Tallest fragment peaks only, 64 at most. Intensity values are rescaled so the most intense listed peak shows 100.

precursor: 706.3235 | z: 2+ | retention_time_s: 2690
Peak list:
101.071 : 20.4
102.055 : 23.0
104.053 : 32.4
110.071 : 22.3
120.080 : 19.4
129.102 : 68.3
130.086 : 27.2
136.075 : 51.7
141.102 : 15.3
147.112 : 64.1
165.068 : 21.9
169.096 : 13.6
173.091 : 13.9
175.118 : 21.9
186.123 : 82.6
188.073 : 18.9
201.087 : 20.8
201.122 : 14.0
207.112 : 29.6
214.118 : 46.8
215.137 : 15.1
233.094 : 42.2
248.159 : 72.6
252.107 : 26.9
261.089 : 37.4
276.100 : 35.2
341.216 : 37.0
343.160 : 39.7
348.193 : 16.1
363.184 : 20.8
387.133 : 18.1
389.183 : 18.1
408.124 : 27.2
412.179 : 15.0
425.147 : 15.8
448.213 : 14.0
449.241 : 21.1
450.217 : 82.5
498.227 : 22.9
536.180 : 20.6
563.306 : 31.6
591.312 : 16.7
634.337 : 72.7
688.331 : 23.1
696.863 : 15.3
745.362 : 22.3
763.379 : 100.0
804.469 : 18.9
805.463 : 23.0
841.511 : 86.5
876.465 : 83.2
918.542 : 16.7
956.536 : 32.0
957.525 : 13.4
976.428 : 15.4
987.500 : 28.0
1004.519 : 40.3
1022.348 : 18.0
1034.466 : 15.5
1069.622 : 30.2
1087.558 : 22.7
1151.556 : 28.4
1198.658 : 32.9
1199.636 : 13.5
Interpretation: MEM(ox)QLEAISDTK (very high)
PTMs: oxidation on M3
Chemical formula: C57H98N14O23S2
Monoisotopic mass: 1410.6371 Da
Error: -3.3 ppm
Explained intensity: 53%
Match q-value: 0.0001
Species: Vibrio cholerae
Neutral mass: 1410.632 Da
Residues whose order the peaks leave open: M1-E2
What each peak is:
| m/z | ion |
|---|---|
| 763.379 | y7 |
| 876.465 | y8 |
| 450.217 | y4 |
| 634.337 | y6 |
| 248.159 | y2 |
| 129.102 | y1-H2O |
| 147.112 | y1 |
| 233.094 | a2 |
| 1004.519 | y9 |
| 261.089 | b2 |
| 276.100 | internal-M(ox)Q |
| 104.053 | imm(M) |
| 563.306 | y5 |
| 1151.556 | y10 |
| 987.500 | y9-NH3 |
| 408.124 | b3 |
| 130.086 | y1-NH3 |
| 102.055 | imm(E) |
| 1087.558 | y10-CH4SO |
| 745.362 | y7-H2O |
| 201.087 | internal-EA |
| 363.184 | y3 |
| 536.180 | b4 |
| 101.071 | imm(Q) |
| 389.183 | internal-M(ox)QL |
| 201.122 | internal-IS |
| 173.091 | internal-EA-CO |

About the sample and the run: The biological source of the sample is Vibrio cholerae O1 biovar El Tor str. N16961. Conditions of this sample: material: cell lysate immunoprecipitate; genotype: wild type with SPA-tagged vcdP over-expression plasmid; treatment: anti-FLAG pull-down; medium: LB; time: mid-log phase. Proteins were proteolysed with trypsin. Setup: Q Exactive Plus, HCD.